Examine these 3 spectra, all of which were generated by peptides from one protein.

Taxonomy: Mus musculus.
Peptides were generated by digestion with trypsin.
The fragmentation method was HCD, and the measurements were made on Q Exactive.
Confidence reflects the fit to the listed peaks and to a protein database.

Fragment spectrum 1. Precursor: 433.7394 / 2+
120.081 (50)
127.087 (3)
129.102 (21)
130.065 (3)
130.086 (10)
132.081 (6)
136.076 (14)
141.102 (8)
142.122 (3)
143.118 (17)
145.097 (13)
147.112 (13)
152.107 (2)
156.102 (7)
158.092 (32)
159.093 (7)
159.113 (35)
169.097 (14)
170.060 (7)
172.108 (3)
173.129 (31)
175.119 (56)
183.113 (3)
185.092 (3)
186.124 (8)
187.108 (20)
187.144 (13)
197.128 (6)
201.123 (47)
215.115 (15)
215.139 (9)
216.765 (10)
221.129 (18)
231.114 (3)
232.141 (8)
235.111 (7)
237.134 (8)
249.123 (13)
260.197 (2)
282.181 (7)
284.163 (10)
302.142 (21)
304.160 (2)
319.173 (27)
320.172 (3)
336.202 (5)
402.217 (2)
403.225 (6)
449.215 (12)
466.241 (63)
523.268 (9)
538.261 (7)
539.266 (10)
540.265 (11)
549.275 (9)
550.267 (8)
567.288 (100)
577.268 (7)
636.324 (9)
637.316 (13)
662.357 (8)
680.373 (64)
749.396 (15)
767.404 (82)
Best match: VSLTFSGR, near certain
Identified fragments: 120.081 is F immonium; 158.092 is y1-NH3; 159.113 is a2; 169.097 is b2-H2O; 173.129 is int. SL-CO; 175.119 is y1; 183.113 is int. SL-H2O; 187.108 is b2; 187.144 is int. LT-CO; 197.128 is int. LT-H2O; 201.123 is int. SL; 215.115 is y2-NH3; 215.139 is int. LT; 221.129 is int. TF-CO; 231.114 is int. TF-H2O; 232.141 is y2; 249.123 is int. TF; 282.181 is b3-H2O; 319.173 is y3; 449.215 is y4-NH3; 466.241 is y4; 549.275 is y5-H2O; 550.267 is y5-NH3; 567.288 is y5; 662.357 is y6-H2O; 680.373 is y6; 749.396 is y7-H2O; 767.404 is y7

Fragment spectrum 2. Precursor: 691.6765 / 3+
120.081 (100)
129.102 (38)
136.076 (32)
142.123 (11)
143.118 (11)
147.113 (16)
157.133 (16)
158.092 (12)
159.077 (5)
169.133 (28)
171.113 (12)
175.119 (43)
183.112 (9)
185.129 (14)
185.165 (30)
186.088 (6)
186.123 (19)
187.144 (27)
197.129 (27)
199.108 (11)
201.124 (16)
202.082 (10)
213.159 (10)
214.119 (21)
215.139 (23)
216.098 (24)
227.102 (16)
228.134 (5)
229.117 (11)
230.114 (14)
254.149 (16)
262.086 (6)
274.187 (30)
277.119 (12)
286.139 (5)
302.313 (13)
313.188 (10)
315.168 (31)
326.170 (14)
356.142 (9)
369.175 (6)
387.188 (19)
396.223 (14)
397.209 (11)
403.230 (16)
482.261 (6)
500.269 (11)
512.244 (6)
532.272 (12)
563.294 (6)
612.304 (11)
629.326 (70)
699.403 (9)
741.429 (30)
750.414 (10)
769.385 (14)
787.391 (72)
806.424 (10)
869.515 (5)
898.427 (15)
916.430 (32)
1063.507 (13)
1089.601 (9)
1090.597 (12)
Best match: ITGLDPVEANFEGTPEEVR, near certain
Identified fragments: 120.081 is F immonium; 143.118 is int. GL-CO; 158.092 is y1-NH3; 159.077 is int. TG; 171.113 is int. GL; 175.119 is y1; 186.088 is int. AN; 187.144 is a2; 197.129 is b2-H2O; 199.108 is int. TP; 201.124 is int. LD-CO; 215.139 is b2; 227.102 is int. PE; 229.117 is int. LD; 254.149 is b3-H2O; 274.187 is y2; 277.119 is int. FE; 286.139 is int. GLD; 315.168 is y5++; 326.170 is int. LDP; 356.142 is int. PEE; 387.188 is int. TGLD; 397.209 is int. PVEA; 403.230 is y3; 482.261 is b5-H2O; 500.269 is b5; 532.272 is y4; 612.304 is y5-NH3; 629.326 is y5; 769.385 is y7-H2O; 787.391 is y7; 898.427 is y8-H2O; 916.430 is y8; 1063.507 is y9

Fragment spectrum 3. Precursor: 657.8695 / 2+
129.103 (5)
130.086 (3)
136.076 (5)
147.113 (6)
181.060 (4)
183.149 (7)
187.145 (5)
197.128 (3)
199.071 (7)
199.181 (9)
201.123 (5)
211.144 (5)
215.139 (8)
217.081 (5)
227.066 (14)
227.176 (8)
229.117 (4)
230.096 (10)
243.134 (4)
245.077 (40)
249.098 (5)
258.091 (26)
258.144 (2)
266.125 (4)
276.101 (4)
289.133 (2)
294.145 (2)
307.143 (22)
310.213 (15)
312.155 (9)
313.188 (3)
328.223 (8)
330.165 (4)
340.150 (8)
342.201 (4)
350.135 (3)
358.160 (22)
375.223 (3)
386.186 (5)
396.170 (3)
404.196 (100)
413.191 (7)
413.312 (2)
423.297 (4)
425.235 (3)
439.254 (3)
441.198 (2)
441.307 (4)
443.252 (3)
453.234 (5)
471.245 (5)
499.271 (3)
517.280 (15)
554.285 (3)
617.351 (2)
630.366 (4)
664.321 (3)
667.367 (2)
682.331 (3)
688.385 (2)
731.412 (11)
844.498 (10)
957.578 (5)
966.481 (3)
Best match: EDILLTLLPC[Carbamidomethyl]K, near certain
Identified fragments: 129.103 is y1-H2O; 130.086 is y1-NH3; 147.113 is y1; 183.149 is int. LP-CO; 187.145 is int. LT-CO; 197.128 is int. LT-H2O; 199.181 is int. IL-CO; 201.123 is int. DI-CO; 211.144 is int. LP; 215.139 is int. LT; 217.081 is a2; 227.066 is b2-H2O; 227.176 is int. IL; 229.117 is int. DI; 230.096 is int. PC[Carbamidomethyl]-CO; 245.077 is b2; 258.091 is int. PC[Carbamidomethyl]; 289.133 is y2-H2O; 307.143 is y2; 310.213 is int. LLT-H2O; 328.223 is int. LLT; 330.165 is a3; 340.150 is b3-H2O; 342.201 is int. DIL; 358.160 is b3; 386.186 is y3-H2O; 404.196 is y3; 441.307 is int. ILLT; 443.252 is a4; 453.234 is b4-H2O; 471.245 is b4; 499.271 is y4-H2O; 517.280 is y4; 630.366 is y5; 667.367 is b6-H2O; 731.412 is y6; 844.498 is y7; 957.578 is y8

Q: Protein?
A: Inactive pancreatic lipase-related protein 1 (Pnliprp1, Q5BKQ4).

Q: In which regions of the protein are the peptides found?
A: ITGLDPVEANFEGTPEEVR (190-208), VSLTFSGR (360-367), EDILLTLLPCK (458-468).

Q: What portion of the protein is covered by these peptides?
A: The protein has 473 residues and they cover 38 of them (8%).